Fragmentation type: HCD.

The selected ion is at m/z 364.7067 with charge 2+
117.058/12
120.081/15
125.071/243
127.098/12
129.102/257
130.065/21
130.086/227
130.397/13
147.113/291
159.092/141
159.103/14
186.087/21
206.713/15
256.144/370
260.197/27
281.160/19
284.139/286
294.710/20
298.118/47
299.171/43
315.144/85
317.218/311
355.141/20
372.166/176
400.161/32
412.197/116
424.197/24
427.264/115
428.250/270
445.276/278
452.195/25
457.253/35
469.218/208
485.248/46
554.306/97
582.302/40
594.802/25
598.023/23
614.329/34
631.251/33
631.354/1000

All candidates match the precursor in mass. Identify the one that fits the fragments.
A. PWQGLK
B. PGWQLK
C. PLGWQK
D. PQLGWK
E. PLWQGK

Answer: A

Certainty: 0.99
Fragment annotation: y_1-18 129.102, y_1-17 130.086, y_1 147.113, W immonium 159.092, QG internal 186.087, a_2 256.144, y_2 260.197, b_2 284.139, QGL internal 299.171, WQ internal 315.144, y_3 317.218, WQG internal 372.166, b_3 412.197, y_4-18 427.264, y_4-17 428.250, y_4 445.276, b_4-17 452.195, b_4 469.218, WQGL internal 485.248, a_5 554.306, b_5 582.302, y_5-17 614.329, y_5 631.354